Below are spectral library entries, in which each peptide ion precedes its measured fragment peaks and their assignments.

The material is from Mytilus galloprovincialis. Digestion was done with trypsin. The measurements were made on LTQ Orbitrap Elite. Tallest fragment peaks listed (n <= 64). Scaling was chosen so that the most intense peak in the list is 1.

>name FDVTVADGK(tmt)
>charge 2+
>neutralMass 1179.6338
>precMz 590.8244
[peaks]
| 110.071 | 0.17 |,
| 120.081 | 0.31 | Imm-F,
| 136.076 | 0.14 |,
| 155.118 | 0.06 |,
| 158.092 | 0.06 |,
| 173.128 | 0.19 |,
| 175.118 | 0.09 |,
| 183.113 | 0.10 |,
| 188.159 | 0.06 |,
| 201.123 | 0.12 |,
| 208.097 | 0.55 |,
| 230.170 | 0.43 | whole tag,
| 235.108 | 0.15 | a2,
| 251.247 | 1.00 |,
| 253.165 | 0.05 |,
| 255.261 | 0.42 |,
| 257.255 | 1.00 |,
| 261.269 | 0.69 |,
| 263.103 | 0.43 | b2,
| 298.139 | 0.11 | internal-DVT-H2O,
| 316.149 | 0.08 | internal-DVT,
| 362.170 | 0.06 | b3,
| 376.276 | 0.17 | y1,
| 425.376 | 0.05 |,
| 433.298 | 0.40 | y2,
| 437.119 | 0.04 |,
| 463.218 | 0.04 | b4,
| 504.295 | 0.07 |,
| 506.885 | 0.04 |,
| 507.299 | 0.07 |,
| 541.740 | 0.04 |,
| 548.323 | 0.34 | y3,
| 550.128 | 0.05 |,
| 619.360 | 0.80 | y4,
| 630.329 | 0.06 |,
| 645.319 | 0.06 |,
| 656.862 | 0.04 |,
| 657.813 | 0.05 |,
| 702.367 | 0.06 |,
| 718.430 | 0.26 | y5,
| 736.921 | 0.04 |,
| 737.058 | 0.05 |,
| 742.396 | 0.05 |,
| 778.364 | 0.06 |,
| 816.443 | 0.26 |,
| 819.478 | 0.28 | y6,
| 824.374 | 0.16 |,
| 833.468 | 0.07 |,
| 858.509 | 0.08 |,
| 860.535 | 0.05 |,
| 884.477 | 0.10 |,
| 913.295 | 0.05 |,
| 929.527 | 0.08 |,
| 933.720 | 0.06 |,
| 952.470 | 0.05 |,
| 1000.088 | 0.05 |,
| 1007.483 | 0.15 |,
| 1010.483 | 0.06 |,
| 1023.503 | 0.11 |,
| 1024.511 | 0.51 |,
| 1027.517 | 0.40 |,
| 1050.962 | 0.06 |,
| 1080.523 | 0.08 |,
| 1169.951 | 0.06 |
//
Estimated confidence: 99%

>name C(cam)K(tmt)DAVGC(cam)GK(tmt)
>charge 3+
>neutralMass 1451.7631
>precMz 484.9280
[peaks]
| 101.070 | 0.03 |,
| 116.016 | 0.04 |,
| 132.141 | 0.03 |,
| 133.043 | 0.19 | a1,
| 143.118 | 0.02 |,
| 159.076 | 0.03 |,
| 161.038 | 0.02 |,
| 173.149 | 0.03 |,
| 175.156 | 0.02 |,
| 178.064 | 0.03 |,
| 187.071 | 0.02 |,
| 188.159 | 0.04 |,
| 201.032 | 0.02 |,
| 230.170 | 0.56 | whole tag,
| 253.241 | 0.82 |,
| 257.254 | 0.80 |,
| 261.268 | 1.00 |,
| 313.243 | 0.10 |,
| 330.269 | 0.07 |,
| 351.311 | 0.03 |,
| 358.228 | 0.02 |,
| 376.275 | 0.20 | y1,
| 386.260 | 0.04 |,
| 427.286 | 0.03 |,
| 433.296 | 0.54 | y2,
| 445.788 | 0.03 |,
| 473.293 | 0.07 |,
| 490.299 | 0.08 | a2,
| 501.261 | 0.04 |,
| 518.295 | 0.16 | b2,
| 528.297 | 0.07 |,
| 535.320 | 0.02 |,
| 536.304 | 0.05 |,
| 544.330 | 0.03 | internal-K(tmt)DA,
| 546.344 | 0.03 |,
| 572.323 | 0.14 |,
| 593.327 | 0.18 | y3,
| 616.295 | 0.03 | b3-NH3,
| 632.326 | 0.02 |,
| 633.322 | 0.76 | b3,
| 647.370 | 0.04 |,
| 648.866 | 0.03 |,
| 649.347 | 0.04 |,
| 649.858 | 0.03 |,
| 650.349 | 0.82 | y4,
| 676.361 | 0.11 | a4,
| 704.358 | 0.24 | b4,
| 738.362 | 0.02 |,
| 746.427 | 0.04 |,
| 747.425 | 0.09 |,
| 749.421 | 0.21 | y5,
| 763.409 | 0.02 |,
| 775.432 | 0.04 | a5,
| 803.425 | 0.02 | b5,
| 811.422 | 0.03 |,
| 867.406 | 0.02 |,
| 904.549 | 0.15 |,
| 1135.602 | 0.04 |,
| 1137.590 | 0.12 |,
| 1139.588 | 0.11 |,
| 1143.603 | 0.09 |,
| 1145.589 | 0.03 |,
| 1294.731 | 0.08 |,
| 1450.837 | 0.03 |
//
Estimated confidence: 99%

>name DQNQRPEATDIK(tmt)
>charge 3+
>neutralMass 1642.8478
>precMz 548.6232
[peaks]
| 110.071 | 0.16 |,
| 112.087 | 0.06 | Imm-R-NH3,
| 133.043 | 0.10 |,
| 133.061 | 0.46 |,
| 136.076 | 0.06 |,
| 141.102 | 0.07 |,
| 173.092 | 0.06 |,
| 175.119 | 0.26 |,
| 178.065 | 0.23 |,
| 181.061 | 0.12 |,
| 198.087 | 0.06 |,
| 199.108 | 0.06 |,
| 201.123 | 0.09 |,
| 210.040 | 0.06 |,
| 226.081 | 0.06 | b2-H2O,
| 227.066 | 0.07 | b2-NH3,
| 230.170 | 0.35 | whole tag,
| 244.093 | 0.10 | b2,
| 251.248 | 0.56 |,
| 253.242 | 0.37 |,
| 255.261 | 0.34 |,
| 257.255 | 0.52 |,
| 261.269 | 0.76 |,
| 272.070 | 0.09 |,
| 289.096 | 0.22 |,
| 358.138 | 0.07 | b3,
| 376.276 | 1.00 | y1,
| 386.260 | 0.07 |,
| 473.328 | 0.07 |,
| 477.323 | 0.06 |,
| 482.235 | 0.30 |,
| 489.360 | 0.54 | y2,
| 510.242 | 0.07 |,
| 597.264 | 0.06 |,
| 604.387 | 0.50 | y3,
| 642.297 | 0.06 | b5,
| 677.289 | 0.08 |,
| 694.316 | 0.53 |,
| 705.435 | 0.22 | y4,
| 736.335 | 0.07 |,
| 756.406 | 0.07 | y11-NH3(2+),
| 789.359 | 0.15 |,
| 807.398 | 0.19 |,
| 867.293 | 0.06 |,
| 868.383 | 0.08 | b7,
| 894.397 | 0.08 |,
| 906.514 | 0.08 |,
| 911.430 | 0.06 |,
| 912.416 | 0.12 |,
| 938.450 | 0.06 |,
| 939.445 | 0.18 |,
| 942.469 | 0.06 |,
| 1002.563 | 0.25 | y7,
| 1023.437 | 0.06 | b9-NH3,
| 1074.936 | 0.07 |,
| 1081.799 | 0.06 |,
| 1130.601 | 0.06 |,
| 1169.440 | 0.06 |,
| 1243.637 | 0.22 |,
| 1267.759 | 0.09 |,
| 1277.735 | 0.06 |,
| 1298.704 | 0.06 |,
| 1307.295 | 0.07 |,
| 1463.912 | 0.08 |
//
Estimated confidence: 99%

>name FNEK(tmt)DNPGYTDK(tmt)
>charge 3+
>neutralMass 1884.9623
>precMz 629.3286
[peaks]
| 110.071 | 0.06 |,
| 120.081 | 0.81 | Imm-F,
| 132.142 | 0.06 |,
| 136.076 | 0.45 | Imm-Y,
| 155.081 | 0.23 | internal-PG,
| 175.119 | 0.08 |,
| 217.098 | 0.11 |,
| 230.170 | 0.75 | whole tag,
| 232.142 | 0.08 |,
| 245.093 | 0.09 | b2-NH3,
| 251.247 | 0.81 |,
| 255.261 | 0.87 |,
| 257.255 | 0.71 |,
| 259.263 | 0.07 |,
| 261.269 | 1.00 |,
| 262.118 | 0.05 | b2,
| 290.150 | 0.08 |,
| 313.244 | 0.06 |,
| 318.146 | 0.07 | internal-PGY,
| 330.270 | 0.18 |,
| 375.312 | 0.05 |,
| 376.276 | 0.51 | y1,
| 473.295 | 0.10 | y2-H2O,
| 487.309 | 0.08 | internal-EK(tmt),
| 491.302 | 0.36 | y2,
| 565.318 | 0.07 |,
| 587.335 | 0.11 | internal-K(tmt)DN,
| 591.353 | 0.08 |,
| 592.350 | 0.86 | y3,
| 601.352 | 0.07 | internal-NEK(tmt),
| 602.337 | 0.13 | internal-EK(tmt)D,
| 631.007 | 0.05 |,
| 698.369 | 0.09 |,
| 699.350 | 0.10 |,
| 704.134 | 0.05 |,
| 716.375 | 0.24 | internal-NEK(tmt)D,
| 727.977 | 0.06 |,
| 735.365 | 0.14 |,
| 748.417 | 0.09 | b4,
| 755.413 | 0.45 | y4,
| 812.435 | 0.66 | y5,
| 863.445 | 0.36 | b5,
| 891.477 | 0.06 | y6-H2O,
| 909.485 | 0.29 | y6,
| 932.467 | 0.13 |,
| 949.494 | 0.10 | a6,
| 960.460 | 0.08 | b6-NH3,
| 977.493 | 0.19 | b6,
| 978.482 | 0.10 |,
| 979.602 | 0.07 |,
| 997.387 | 0.05 |,
| 1034.495 | 0.08 |,
| 1102.432 | 0.06 |,
| 1140.373 | 0.08 |,
| 1188.258 | 0.06 |,
| 1241.141 | 0.07 |,
| 1318.268 | 0.05 |,
| 1358.590 | 0.07 |,
| 1426.006 | 0.07 |,
| 1547.109 | 0.08 |,
| 1624.395 | 0.07 |,
| 1635.516 | 0.07 |,
| 1797.329 | 0.08 |,
| 1802.433 | 0.08 |
//
Estimated confidence: 99%

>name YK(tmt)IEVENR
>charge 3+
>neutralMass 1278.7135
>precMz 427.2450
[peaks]
| 102.055 | 0.11 | Imm-E,
| 110.071 | 0.07 |,
| 112.087 | 0.08 | Imm-R-NH3,
| 115.087 | 0.05 |,
| 116.071 | 0.08 |,
| 119.049 | 0.05 |,
| 120.081 | 0.05 |,
| 136.076 | 0.83 | Imm-Y,
| 158.092 | 0.20 | y1-NH3,
| 175.119 | 0.70 | y1,
| 183.113 | 0.07 |,
| 201.123 | 0.09 |,
| 215.139 | 0.06 |,
| 229.119 | 0.06 |,
| 230.170 | 1.00 | whole tag,
| 238.082 | 0.04 |,
| 243.134 | 0.05 |,
| 251.247 | 0.66 |,
| 253.242 | 0.49 |,
| 255.109 | 0.09 |,
| 257.255 | 0.49 |,
| 261.269 | 0.56 |,
| 272.135 | 0.13 | y2-NH3,
| 273.120 | 0.05 |,
| 286.140 | 0.03 |,
| 289.162 | 0.23 | y2,
| 313.244 | 0.04 |,
| 330.141 | 0.08 |,
| 330.270 | 0.13 |,
| 347.167 | 0.03 |,
| 358.265 | 0.04 |,
| 365.238 | 0.08 |,
| 366.141 | 0.08 |,
| 376.276 | 0.06 |,
| 383.166 | 0.06 |,
| 386.260 | 0.74 |,
| 393.233 | 0.22 |,
| 400.193 | 0.03 | y3-H2O,
| 401.176 | 0.05 | y3-NH3,
| 418.205 | 0.16 | y3,
| 421.207 | 0.05 |,
| 443.225 | 0.07 |,
| 460.252 | 0.13 |,
| 493.332 | 0.09 | a2,
| 504.300 | 0.04 | b2-NH3,
| 506.318 | 0.12 |,
| 517.273 | 0.46 | y4,
| 521.329 | 0.76 | b2,
| 563.338 | 0.14 |,
| 600.390 | 0.06 | internal-K(tmt)IE,
| 606.380 | 0.04 |,
| 623.315 | 0.14 |,
| 628.306 | 0.16 | y5-H2O,
| 629.294 | 0.04 | y5-NH3,
| 634.413 | 0.07 | b3,
| 646.316 | 0.40 | y5,
| 678.368 | 0.28 |,
| 680.333 | 0.05 |,
| 694.352 | 0.15 |,
| 695.348 | 0.32 |,
| 697.357 | 0.38 |,
| 759.399 | 0.16 | y6,
| 852.478 | 0.14 |,
| 959.523 | 0.07 |
//
Estimated confidence: 99%